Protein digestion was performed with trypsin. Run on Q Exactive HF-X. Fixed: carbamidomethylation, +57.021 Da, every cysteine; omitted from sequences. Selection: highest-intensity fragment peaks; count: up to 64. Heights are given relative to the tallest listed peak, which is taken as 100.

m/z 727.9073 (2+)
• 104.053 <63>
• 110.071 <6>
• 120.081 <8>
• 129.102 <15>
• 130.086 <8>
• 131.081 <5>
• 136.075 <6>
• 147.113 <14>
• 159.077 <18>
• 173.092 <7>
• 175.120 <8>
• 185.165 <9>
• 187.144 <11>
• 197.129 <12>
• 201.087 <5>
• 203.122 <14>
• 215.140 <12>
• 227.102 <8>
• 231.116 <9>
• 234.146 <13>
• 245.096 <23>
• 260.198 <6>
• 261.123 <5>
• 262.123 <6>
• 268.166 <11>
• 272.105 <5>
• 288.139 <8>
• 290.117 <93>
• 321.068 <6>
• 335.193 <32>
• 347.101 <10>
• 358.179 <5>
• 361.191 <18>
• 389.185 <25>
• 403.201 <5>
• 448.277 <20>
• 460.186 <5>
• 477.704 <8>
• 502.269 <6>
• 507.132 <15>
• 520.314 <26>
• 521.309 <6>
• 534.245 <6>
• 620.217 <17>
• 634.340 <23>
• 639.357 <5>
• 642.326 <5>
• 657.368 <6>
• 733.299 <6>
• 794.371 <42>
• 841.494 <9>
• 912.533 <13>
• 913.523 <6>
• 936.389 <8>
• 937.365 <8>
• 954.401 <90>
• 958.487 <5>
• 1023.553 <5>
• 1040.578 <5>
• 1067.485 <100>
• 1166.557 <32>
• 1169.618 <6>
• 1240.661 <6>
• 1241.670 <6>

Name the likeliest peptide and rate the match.
ITAEQALAHPYLK
Confidence: 0.99

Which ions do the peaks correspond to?
imm H = 110.071; y1-H2O = 129.102; y1-NH3 = 130.086; imm Y = 136.075; y1 = 147.113; a2 = 187.144; b2-H2O = 197.129; b2 = 215.140; y2 = 260.198; b3-H2O = 268.166; y4 = 520.314; y5 = 657.368; y7 = 841.494; y8 = 912.533; y9-NH3 = 1023.553; y9 = 1040.578; y10 = 1169.618; y11 = 1240.661; y11 M+1 = 1241.670